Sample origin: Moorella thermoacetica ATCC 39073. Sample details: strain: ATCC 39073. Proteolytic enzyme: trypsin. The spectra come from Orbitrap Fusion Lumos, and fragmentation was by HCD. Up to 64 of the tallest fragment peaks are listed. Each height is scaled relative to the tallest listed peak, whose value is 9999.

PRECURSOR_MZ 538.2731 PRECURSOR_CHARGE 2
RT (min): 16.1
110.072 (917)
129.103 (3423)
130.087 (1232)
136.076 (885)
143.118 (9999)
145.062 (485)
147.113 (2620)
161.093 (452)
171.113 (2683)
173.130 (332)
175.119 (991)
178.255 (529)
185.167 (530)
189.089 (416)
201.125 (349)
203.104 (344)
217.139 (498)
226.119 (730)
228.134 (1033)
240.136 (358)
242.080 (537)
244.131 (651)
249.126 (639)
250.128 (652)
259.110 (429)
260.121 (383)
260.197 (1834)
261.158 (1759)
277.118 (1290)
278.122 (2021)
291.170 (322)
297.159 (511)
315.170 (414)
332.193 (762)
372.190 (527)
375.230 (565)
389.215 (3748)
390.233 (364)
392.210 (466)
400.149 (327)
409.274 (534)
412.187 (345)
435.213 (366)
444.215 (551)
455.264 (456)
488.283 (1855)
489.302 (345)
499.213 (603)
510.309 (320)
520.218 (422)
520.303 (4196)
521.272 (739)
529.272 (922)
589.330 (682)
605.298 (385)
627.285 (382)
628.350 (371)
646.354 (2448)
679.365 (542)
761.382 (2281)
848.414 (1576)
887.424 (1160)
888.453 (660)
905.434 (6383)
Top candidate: GLGSDGTVGANK
Probability: 99%
Modifications: none
Chemical formula: C43H74N14O18
Calculated monoisotopic mass: 1074.5306 Da
Error: +1.0 ppm
Intensity explained: 65%
Bonds covered: 10 of 11
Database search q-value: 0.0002
Precursor neutral mass: 1074.532 Da
Residues the ladder does not order: G1-L2
What each peak is: y1 (147.113) | y2 (261.158) | y3 (332.193) | y4 (389.215) | y5 (488.283) | y6 (589.330) | y7 (646.354) | y8 (761.382) | y9 (848.414) | y10 (905.434) | b2 (171.113) | b3 (228.134) | b4 (315.170) | y1-18 (129.103) | y1-17 (130.087) | y2-17 (244.131) | y4-17 (372.190) | y7-18 (628.350) | y10-18 (887.424) | y10-18(2+) (444.215) | b4-18 (297.159) | b5-18 (412.187) | a2 (143.118) | precursor-18(2+) (529.272) | internal GS (145.062) | internal TV-28 (173.130) | internal TV (201.125)